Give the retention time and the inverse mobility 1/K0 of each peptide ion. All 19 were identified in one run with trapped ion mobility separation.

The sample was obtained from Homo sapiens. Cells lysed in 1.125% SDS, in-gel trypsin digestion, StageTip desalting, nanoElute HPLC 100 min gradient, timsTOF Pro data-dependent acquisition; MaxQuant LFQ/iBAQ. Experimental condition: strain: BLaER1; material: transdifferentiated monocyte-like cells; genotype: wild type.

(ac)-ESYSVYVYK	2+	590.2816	50.7	0.944
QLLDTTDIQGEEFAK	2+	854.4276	62.9	1.089
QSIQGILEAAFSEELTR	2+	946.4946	92.0	1.172
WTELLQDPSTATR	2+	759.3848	55.0	1.007
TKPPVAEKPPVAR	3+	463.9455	9.3	0.876
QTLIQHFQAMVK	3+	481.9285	64.6	0.814
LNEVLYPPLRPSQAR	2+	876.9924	48.2	1.128
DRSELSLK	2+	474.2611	12.1	0.838
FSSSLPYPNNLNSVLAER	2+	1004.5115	75.9	1.153
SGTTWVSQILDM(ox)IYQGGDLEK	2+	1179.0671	94.4	1.253
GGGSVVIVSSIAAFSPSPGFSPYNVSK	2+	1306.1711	86.2	1.336
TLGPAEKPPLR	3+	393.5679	19.2	0.790
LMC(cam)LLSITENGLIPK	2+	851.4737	87.4	1.132
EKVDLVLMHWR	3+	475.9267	58.3	0.793
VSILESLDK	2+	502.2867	55.2	0.819
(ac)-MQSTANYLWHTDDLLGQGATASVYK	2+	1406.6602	86.3	1.463
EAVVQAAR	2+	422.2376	15.9	0.786
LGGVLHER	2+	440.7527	9.3	0.806
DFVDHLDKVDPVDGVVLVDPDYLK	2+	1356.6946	84.9	1.349